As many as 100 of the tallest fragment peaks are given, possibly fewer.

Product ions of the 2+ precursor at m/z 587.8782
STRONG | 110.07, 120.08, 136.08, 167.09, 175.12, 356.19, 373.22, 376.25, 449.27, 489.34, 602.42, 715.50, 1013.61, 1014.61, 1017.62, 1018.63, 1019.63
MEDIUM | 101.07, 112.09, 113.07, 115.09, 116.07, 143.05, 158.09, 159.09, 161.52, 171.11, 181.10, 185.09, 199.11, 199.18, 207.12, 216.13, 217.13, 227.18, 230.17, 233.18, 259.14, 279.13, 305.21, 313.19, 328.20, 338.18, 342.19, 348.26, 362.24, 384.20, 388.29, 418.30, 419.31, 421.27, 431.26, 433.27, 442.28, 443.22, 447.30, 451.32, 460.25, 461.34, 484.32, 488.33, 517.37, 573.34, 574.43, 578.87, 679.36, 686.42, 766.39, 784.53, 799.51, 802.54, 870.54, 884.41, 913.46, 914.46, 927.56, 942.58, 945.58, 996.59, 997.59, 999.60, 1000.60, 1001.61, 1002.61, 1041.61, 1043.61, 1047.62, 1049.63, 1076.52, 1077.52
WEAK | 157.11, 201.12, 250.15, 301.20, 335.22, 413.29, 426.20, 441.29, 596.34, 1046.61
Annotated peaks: y1 at 175.12, y3 at 373.22, y4 at 460.25, y5 at 573.34, y6 at 686.42, y7 at 799.51, b1 at 376.25, b2 at 489.34, b3 at 602.42, b4 at 715.50, b5 at 802.54, y1-H2O at 157.11, y1-NH3 at 158.09, y2-NH3 at 259.14, y3-NH3 at 356.19, y4-NH3 at 443.22, b5-H2O at 784.53, a1 at 348.26, a2 at 461.34, a3 at 574.43, parent-H2O 2+ at 578.87, imm. R-NH3 at 112.09, whole tag at 305.21
Putative peptide: [+304.2071]-ALIISPTR
Confidence: 0.50
Other contenders: [+304.2071]-ALILSPTR - 0.50
Precursor neutral mass: 1173.742 Da
Probably mixed in: [+304.2071]-GSPHYFSPFRPY (3+), giving y2 at 279.13, b2 at 449.27, y5 at 679.36, y6 at 766.39, y7 at 913.46, y8 at 1076.52

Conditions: The origin of the sample is Homo sapiens. Sample conditions: strain: HEK293; material: cells; fraction: 18. Cleaved with trypsin. For these measurements the instrument was Q Exactive and fragmentation was done by HCD.